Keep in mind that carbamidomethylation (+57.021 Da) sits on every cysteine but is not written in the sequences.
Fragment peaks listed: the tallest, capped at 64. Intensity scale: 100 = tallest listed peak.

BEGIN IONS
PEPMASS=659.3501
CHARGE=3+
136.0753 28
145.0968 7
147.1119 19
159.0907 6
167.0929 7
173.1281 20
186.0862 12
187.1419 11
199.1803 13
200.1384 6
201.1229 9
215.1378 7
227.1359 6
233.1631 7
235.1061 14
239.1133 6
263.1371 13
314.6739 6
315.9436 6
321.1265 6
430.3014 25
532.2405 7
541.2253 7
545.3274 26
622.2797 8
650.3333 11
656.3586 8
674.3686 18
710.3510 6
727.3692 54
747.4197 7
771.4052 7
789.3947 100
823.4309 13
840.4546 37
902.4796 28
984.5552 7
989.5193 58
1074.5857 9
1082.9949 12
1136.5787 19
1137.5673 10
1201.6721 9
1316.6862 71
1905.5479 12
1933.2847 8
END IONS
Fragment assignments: y1 (147.1119), int SI-CO (173.1281), y3++ (187.1419), int SI (201.1229), int FS (235.1061), y4 (430.3014), y5 (545.3274), y6-H2O (656.3586), y6 (674.3686), b7-NH3 (710.3510), b7 (727.3692), y7 (789.3947), b8-NH3 (823.4309), b8 (840.4546), y8 (902.4796), y9 (989.5193), y10 (1136.5787)
Proposed peptide: GKENNIAIFSIDEN[+0.9840]GILK
Confidence: 50%
Runners-up: GKENNIAIFSIDEN[+0.9840]GLLK, 50%
Leucine and isoleucine cannot be told apart here.

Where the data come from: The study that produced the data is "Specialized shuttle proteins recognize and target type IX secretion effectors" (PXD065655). The analysed material came from Flavobacterium johnsoniae. Sample details: strain: CJ1827 (streptomycin-resistant derivative of ATCC 17061); material: cell lysate; medium: Casitone Yeast Extract (CYE); extract: anti-GFP co-immunoprecipitation after DSSO cross-linking. Digestion was done with trypsin. Instrument | Q Exactive Plus. Note that fragments of known charge are reported as if singly charged.